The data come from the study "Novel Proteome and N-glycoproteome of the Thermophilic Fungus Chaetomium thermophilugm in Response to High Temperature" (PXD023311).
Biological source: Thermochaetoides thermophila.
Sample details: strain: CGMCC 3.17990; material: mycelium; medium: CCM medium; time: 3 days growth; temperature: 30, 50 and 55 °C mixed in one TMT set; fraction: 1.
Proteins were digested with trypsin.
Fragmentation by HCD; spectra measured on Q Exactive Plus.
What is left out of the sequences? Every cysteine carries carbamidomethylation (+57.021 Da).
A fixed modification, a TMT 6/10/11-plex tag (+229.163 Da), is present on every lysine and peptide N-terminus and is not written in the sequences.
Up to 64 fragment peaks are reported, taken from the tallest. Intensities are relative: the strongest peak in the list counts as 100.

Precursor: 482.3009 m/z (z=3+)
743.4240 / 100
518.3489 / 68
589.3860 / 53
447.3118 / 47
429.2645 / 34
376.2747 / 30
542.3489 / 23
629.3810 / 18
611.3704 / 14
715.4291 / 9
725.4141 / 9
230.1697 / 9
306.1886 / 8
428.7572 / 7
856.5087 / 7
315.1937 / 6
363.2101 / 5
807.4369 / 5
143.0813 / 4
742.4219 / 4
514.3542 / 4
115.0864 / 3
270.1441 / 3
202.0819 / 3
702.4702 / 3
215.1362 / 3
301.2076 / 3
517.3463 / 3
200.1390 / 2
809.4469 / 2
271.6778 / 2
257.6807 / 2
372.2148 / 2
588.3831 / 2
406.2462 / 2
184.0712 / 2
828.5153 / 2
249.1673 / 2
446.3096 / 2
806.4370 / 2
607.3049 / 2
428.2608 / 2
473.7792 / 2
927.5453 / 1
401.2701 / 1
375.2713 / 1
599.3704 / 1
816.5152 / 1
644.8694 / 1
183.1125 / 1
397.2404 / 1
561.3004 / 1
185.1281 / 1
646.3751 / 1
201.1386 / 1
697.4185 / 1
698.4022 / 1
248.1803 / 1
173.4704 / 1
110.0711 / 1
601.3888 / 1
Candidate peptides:
1. AQISNIAAAK, secure
PTMs: only the fixed ones | Precursor error: -0.4 ppm | Matched intensity: 84% | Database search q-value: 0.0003 | Protein's organism: Chaetomium thermophilum | Observed mass: 1443.881 Da | Residues whose order the peaks leave open: none
Labelled peaks: 743.4240 [b(5)] | 518.3489 [y(3)] | 589.3860 [y(4)] | 447.3118 [y(2)] | 429.2645 [b(2)] | 376.2747 [y(1)] | 542.3489 [b(3)] | 629.3810 [b(4)] | 611.3704 [b(4)-H2O] | 715.4291 [a(5)] | 725.4141 [b(5)-H2O] | 230.1697 [tag ion] | 856.5087 [b(6)] | 143.0813 [AA internal] | 514.3542 [a(3)] | 115.0864 [AA-CO internal] | 202.0819 [SN internal] | 702.4702 [y(5)] | 301.2076 [b(1)] | 184.0712 [SN-H2O internal] | 828.5153 [a(6)] | 927.5453 [b(7)] | 401.2701 [a(2)] | 816.5152 [y(6)] | 185.1281 [IA internal] | 601.3888 [a(4)]